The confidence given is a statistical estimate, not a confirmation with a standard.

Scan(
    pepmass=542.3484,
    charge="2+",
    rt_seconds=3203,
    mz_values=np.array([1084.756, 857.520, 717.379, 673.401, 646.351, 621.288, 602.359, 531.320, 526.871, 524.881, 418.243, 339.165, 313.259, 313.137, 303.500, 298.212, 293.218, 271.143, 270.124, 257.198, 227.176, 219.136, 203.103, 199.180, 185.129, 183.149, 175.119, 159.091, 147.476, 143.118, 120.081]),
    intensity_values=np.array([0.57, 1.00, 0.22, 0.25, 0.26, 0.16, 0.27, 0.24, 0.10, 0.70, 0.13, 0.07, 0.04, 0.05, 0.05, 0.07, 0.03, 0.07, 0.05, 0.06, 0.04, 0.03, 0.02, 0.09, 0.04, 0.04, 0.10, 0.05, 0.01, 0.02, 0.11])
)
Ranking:
- LIALAGALVSR - 98%
Molecular formula: C49H90N14O13
Mass error: +1.0 ppm
Cleavages seen: 5 of 10
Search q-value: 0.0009
From protein: Importin N-terminal domain-containing protein (CHLRE_02g078885v5, A0A2K3E0E2)
Location: 451-461
Taxon: Chlamydomonas reinhardtii
Order not shown by the fragments: G6-S10
What each peak is: {"175.119": "y1", "199.180": "a2", "227.176": "b2", "298.212": "b3", "602.359": "y6", "673.401": "y7", "857.520": "y9"}

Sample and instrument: Sample source (organism): Chlamydomonas reinhardtii. Experimental condition: material: cells, membrane-enriched pellet; treatment: UV-B; time: 16 h; medium: High Salt Medium. The peptides come from proteins digested with trypsin. The instrument in this experiment was Q Exactive HF.